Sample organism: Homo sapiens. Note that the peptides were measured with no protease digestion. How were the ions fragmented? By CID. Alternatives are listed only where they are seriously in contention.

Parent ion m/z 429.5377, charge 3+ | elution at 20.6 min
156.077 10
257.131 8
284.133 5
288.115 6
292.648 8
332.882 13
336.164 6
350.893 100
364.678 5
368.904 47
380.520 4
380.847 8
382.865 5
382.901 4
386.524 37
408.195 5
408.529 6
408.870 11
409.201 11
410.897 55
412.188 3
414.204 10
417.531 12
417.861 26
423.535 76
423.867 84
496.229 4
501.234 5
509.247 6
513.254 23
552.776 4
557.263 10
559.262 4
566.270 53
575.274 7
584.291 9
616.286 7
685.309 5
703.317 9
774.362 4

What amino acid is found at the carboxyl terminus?
Histidine, symbol H.

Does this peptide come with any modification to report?
Nope.

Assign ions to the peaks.
  156.077 y1
  257.131 y4^2
  284.133 y5-NH3^2
  292.648 y5^2
  336.164 y6^2
  364.678 y7^2
  386.524 y10^3
  408.195 y8^2
  423.535 p-H2O^3
  423.867 p-NH3^3
  496.229 y4-NH3
  501.234 y9^2
  509.247 b9^2
  513.254 y4
  557.263 b10-H2O^2
  559.262 b4
  566.270 b10^2
  584.291 y5
  616.286 b5
  685.309 b6-H2O
  703.317 b6
  774.362 b7

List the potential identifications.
{"ERWSGSASRNH": "99%"}